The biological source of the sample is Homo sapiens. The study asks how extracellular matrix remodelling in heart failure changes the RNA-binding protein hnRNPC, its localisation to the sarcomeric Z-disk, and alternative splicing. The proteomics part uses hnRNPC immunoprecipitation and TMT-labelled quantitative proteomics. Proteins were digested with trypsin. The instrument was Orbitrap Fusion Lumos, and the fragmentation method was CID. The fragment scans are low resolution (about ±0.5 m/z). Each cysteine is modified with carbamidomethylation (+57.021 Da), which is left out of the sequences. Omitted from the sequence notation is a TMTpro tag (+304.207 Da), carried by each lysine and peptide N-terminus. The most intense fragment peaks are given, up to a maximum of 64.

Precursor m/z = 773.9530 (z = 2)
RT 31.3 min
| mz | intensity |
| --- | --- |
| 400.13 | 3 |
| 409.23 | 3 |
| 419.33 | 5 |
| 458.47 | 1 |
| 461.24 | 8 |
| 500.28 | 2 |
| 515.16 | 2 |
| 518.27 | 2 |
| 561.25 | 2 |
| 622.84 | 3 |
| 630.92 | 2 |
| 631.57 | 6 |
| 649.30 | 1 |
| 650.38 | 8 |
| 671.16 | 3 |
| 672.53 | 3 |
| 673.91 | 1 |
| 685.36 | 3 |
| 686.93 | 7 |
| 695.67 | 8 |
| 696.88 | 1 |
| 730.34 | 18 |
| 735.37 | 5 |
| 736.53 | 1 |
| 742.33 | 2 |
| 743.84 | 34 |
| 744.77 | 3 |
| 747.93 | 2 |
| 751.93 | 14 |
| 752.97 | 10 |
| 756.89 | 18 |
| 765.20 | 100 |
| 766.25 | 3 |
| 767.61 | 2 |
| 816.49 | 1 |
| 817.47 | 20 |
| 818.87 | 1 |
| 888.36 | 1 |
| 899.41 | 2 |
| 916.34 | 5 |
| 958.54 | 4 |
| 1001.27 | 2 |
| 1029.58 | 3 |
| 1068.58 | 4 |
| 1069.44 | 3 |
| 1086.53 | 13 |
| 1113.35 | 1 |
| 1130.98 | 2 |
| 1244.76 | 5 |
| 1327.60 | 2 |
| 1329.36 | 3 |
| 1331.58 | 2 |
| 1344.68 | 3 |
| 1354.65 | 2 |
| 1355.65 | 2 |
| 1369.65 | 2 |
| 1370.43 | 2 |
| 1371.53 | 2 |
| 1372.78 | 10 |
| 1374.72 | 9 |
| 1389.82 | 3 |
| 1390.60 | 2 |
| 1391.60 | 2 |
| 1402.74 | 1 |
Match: RQVEVLTNQR - 0.99
Molecular formula: C59[13C]7H116N20[15N]2O20
Explained intensity: 50%
From protein: Desmin (DES, P17661)
Protein positions: 164-173
Taxon: Homo sapiens
Order not shown by the fragments: V3-E4, V5-L6, T7-N8
Fragment matches: 765.20 -> prec-H2O++, 817.47 -> b4, 730.34 -> y6, 1086.53 -> y9, 1372.78 -> b9, 461.24 -> b1, 1244.76 -> b8, 1068.58 -> y9-H2O, 958.54 -> y8, 1029.58 -> b6, 1344.68 -> a9, 400.13 -> y3-NH3, 622.84 -> b8++, 1355.65 -> b9-NH3, 518.27 -> y4, 899.41 -> b5-NH3